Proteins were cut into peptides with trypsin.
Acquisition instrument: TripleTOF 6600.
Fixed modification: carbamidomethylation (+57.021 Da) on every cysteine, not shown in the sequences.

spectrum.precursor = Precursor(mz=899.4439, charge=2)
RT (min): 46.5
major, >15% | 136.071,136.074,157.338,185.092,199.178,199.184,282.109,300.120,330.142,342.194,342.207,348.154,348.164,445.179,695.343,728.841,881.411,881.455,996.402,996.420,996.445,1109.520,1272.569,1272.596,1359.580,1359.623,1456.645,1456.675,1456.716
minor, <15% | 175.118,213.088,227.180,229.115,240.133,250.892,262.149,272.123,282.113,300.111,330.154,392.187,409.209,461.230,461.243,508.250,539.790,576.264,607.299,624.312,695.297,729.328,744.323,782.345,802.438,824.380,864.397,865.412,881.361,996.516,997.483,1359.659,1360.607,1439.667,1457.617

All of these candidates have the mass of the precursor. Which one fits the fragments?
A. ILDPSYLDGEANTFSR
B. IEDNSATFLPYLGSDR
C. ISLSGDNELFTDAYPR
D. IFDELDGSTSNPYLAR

The peptide is ILDPSYLDGEANTFSR (A).

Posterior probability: 99%
Peaks accounted for: immonium Y (136.074), y1 (175.118), PS internal (185.092), a2 (199.178), DP internal (213.088), b2 (227.180), LD internal (229.115), y2 (262.149), DPS-H2O internal (282.109), DPS internal (300.120), PSY-H2O internal (330.142), b3 (342.207), PSY internal (348.154), y3-NH3 (392.187), y3 (409.209), PSYL internal (461.243), PSYLD internal (576.264), y5-NH3 (607.299), y5 (624.312), y6 (695.343), y13++ (728.841), b7 (802.438), y7 (824.380), y8-NH3 (864.397), y8-NH3 isotope (865.412), y8 (881.411), y9 (996.445), y10 (1109.520), y11 (1272.596), y12 (1359.623), y12 isotope (1360.607), y13-NH3 (1439.667), y13 (1456.675)